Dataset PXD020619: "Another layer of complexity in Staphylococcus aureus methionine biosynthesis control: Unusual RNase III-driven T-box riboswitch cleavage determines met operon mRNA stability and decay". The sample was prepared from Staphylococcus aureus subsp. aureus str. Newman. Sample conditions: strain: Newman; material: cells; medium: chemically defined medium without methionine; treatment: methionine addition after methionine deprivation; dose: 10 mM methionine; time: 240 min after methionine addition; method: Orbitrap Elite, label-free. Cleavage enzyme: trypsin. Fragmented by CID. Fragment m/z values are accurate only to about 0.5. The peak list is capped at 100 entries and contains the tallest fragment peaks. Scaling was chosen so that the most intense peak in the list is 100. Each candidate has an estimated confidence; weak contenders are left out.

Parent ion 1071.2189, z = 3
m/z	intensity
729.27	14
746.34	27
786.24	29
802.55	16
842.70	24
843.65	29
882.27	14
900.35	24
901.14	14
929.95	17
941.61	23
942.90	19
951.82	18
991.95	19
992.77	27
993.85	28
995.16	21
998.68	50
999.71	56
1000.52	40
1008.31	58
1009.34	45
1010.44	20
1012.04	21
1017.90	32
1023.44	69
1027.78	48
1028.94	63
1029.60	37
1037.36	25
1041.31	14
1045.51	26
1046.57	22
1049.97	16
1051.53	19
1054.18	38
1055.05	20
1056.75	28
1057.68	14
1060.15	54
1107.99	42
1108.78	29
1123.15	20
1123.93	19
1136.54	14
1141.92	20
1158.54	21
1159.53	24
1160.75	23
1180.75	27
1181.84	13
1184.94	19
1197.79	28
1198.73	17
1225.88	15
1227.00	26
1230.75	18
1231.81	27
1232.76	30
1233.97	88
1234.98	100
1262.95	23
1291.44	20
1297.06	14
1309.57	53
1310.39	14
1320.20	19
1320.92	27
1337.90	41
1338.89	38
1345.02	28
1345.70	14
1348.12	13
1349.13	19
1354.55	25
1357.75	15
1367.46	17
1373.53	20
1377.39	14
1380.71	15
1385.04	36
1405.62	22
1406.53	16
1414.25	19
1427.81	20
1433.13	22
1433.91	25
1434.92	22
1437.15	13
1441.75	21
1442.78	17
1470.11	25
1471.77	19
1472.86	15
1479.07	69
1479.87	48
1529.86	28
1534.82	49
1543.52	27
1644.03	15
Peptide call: KQFNNNPTTIAGFHLDTDQAPVLDELK[Carbamidomethyl]K
Assignment confidence: very low, 35%
Alternative assignments: KQFNNNPTTIAGFHLDTDQAPVLD[Carbamidomethyl]ELKK [very low, 15%]; KQFNNNPTTIAGFHLDTDQAPVLDE[Carbamidomethyl]LKK [very low, 15%]; none of these [very low, 35%]
The doubt is over which residue is modified.
Neutral mass: 3210.635 Da
Matched peaks under the best match: 746.34 [b6]; 802.55 [y6]; 842.70 [b15++]; 991.95 [y17++]; 998.68 [y8]; 1008.31 [b18++]; 1027.78 [y18++]; 1028.94 [y27+++]; 1045.51 [b9]; 1046.57 [b9 isotope]; 1107.99 [b20++]; 1158.54 [b10]; 1197.79 [y10]; 1198.73 [y10 isotope]; 1233.97 [y22++]